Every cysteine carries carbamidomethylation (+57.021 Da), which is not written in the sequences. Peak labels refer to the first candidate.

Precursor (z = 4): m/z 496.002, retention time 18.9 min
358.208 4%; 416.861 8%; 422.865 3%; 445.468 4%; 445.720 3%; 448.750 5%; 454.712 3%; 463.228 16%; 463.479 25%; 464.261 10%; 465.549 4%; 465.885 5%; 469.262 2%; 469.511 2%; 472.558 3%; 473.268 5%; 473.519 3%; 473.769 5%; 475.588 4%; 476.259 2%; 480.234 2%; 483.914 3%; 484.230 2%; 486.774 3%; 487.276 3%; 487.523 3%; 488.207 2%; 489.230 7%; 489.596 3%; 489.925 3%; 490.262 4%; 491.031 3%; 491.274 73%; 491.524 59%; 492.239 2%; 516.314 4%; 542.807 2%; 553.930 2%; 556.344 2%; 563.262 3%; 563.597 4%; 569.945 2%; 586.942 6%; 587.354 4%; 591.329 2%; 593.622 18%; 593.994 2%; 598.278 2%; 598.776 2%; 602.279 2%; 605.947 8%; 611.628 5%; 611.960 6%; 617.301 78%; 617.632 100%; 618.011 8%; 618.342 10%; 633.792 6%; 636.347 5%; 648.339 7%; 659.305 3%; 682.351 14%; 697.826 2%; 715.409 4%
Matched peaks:
mz,ion
358.208,y7++
422.865,b14+++
465.549,b15+++
465.885,b15+++ isotope
489.230,b16+++
516.314,y5
569.945,b18+++
587.354,y6
593.622,b19+++
598.278,b13++
598.776,b13++ isotope
617.301,b20+++
617.632,b20+++ isotope
633.792,b14++
697.826,b15++
715.409,y7
Interpretation: GHAGARSGGDLESAQAKNAAL
Est. probability: 0.90
Alternatives: none
Modified residues: none; Molecular formula: C80H133N29O30; Calculated mass: 1979.9773 Da; Bonds covered: 7 of 20; Stretches of unproven order: G1-S13, K17-N18

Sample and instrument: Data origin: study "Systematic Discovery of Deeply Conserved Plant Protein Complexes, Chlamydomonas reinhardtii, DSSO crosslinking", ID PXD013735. Sample species: Chlamydomonas reinhardtii. Sample details: run type: fraction series; strain: UTEX 90; material: whole-cell native extract; treatment: DSSO crosslinking (0.5 mM, 1 hour); extract: size exclusion chromatography fraction of native extract; fraction: SEC fraction 15. The protein sample was treated with chymotrypsin for digestion. Acquisition details: instrument Orbitrap Fusion Lumos, fragmentation CID.